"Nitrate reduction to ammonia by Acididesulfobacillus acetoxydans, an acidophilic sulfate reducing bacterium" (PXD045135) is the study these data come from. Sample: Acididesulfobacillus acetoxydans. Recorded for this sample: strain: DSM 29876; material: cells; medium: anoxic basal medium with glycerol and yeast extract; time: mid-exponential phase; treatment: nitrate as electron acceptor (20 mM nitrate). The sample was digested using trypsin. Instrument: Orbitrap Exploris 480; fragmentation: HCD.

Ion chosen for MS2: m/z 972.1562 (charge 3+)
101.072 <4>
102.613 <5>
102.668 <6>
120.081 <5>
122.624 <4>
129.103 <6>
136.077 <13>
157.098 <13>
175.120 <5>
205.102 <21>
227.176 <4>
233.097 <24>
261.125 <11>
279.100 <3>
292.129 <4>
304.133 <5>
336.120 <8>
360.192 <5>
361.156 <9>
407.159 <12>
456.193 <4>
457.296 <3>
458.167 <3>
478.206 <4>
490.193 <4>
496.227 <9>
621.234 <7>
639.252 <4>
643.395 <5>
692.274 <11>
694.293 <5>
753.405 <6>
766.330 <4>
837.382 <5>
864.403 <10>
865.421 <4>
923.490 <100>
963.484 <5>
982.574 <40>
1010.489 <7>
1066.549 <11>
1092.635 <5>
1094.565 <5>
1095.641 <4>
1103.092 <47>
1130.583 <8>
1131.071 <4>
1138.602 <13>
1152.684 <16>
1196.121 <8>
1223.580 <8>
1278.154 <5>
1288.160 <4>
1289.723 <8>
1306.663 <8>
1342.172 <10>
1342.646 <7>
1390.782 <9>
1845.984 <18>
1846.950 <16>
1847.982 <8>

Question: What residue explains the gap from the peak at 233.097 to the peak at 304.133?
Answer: They sit 71.036 apart, and that matches alanine (A) (residue mass 71.037).

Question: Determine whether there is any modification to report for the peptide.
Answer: No, there is none to report.

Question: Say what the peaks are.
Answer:
ion	m/z
immonium Q	101.072
immonium Y	136.077
y1	175.120
a2	205.102
b2	233.097
int PY	261.125
int YD	279.100
int AGY	292.129
b3	304.133
int GYD	336.120
int PYV	360.192
b4	361.156
int AGYD	407.159
int PGWD	456.193
b6-18	621.234
b6	639.252
y5	643.395
b7-18	692.274
y13^2	753.405
y16^2	923.490
y8	982.574
y19-17^2	1094.565
y9	1095.641
y19^2	1103.092
y20^2	1138.602
y10	1152.684
y21^2	1196.121
y11	1289.723
y12	1390.782
y16	1845.984

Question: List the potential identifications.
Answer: {"TMAGYDAPYVPGWDTHGLPIEQQVIR": 0.99}

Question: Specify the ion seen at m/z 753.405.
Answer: The signal at m/z 753.405 is annotated y13^2: the last 13 residues (DTHGLPIEQQVIR), charge 2+.

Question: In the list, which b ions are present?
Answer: b2, b3, b4 and b6.

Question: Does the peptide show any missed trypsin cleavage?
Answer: There are none.

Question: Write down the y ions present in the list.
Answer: y1, y5, y8, y9, y10, y11, y12, y13, y16, y19, y20 and y21.